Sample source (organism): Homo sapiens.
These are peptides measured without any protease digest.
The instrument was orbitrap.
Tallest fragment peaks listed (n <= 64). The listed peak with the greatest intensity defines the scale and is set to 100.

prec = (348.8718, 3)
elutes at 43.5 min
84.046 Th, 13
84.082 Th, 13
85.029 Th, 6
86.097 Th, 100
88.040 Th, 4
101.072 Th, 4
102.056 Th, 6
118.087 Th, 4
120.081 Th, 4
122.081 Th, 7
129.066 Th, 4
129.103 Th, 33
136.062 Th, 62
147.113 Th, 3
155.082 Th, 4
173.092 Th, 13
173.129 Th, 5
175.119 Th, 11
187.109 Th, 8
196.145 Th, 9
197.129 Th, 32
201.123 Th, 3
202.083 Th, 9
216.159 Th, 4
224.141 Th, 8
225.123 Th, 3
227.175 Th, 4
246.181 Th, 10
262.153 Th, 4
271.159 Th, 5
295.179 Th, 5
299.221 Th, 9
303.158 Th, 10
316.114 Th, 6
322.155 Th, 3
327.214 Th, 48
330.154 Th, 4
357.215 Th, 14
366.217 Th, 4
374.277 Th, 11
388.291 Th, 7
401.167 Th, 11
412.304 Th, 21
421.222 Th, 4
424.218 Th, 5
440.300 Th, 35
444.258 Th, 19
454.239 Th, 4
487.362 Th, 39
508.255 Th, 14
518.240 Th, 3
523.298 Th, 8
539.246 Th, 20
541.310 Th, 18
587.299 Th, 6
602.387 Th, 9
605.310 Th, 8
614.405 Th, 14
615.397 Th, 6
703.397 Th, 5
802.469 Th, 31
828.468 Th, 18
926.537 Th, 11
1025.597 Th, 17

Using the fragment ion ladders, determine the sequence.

Taking the precursor at m/z 348.8718 with its charge of 3+, we get a neutral mass of 1043.594 Da.

y ions: C-terminus first, starting mass water plus a proton (19.018):
y1 175.119: +156.101 = R
y2 322.155: +147.036 = M(+15.99)
y3 421.222: +99.067 = V
y4 508.255: +87.033 = S
y5 605.310: +97.055 = P
Subtract the last y ion from the whole peptide (MH+): 439.29 = an unread stretch

b ladder as read from the N-terminus, with a proton (1.007) as the base:
b 327.214: +326.207 = an unread stretch
b 440.300: +113.086 = L/I

Result: {326.207}LPSVM[+15.9949]R, incomplete where a mass is shown. Read L as L or I.

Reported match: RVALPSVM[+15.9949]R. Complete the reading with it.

- RVA: calculated 326.207, observed 326.207
The peptide's calculated mass is 1043.591 Da.

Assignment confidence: 99%
Marked peaks:
  175.119 y(1)
  322.155 y(2)
  421.222 y(3)
  508.255 y(4)
  605.310 y(5)
  303.158 y(5)^2
  327.214 b(3)
  440.300 b(4)
  444.258 y(4)-CH4SO
  541.310 y(5)-CH4SO
  587.299 y(5)-H2O
  271.159 y(5)-CH4SO^2
  299.221 a(3)
  412.304 a(4)
  86.097 immonium L/I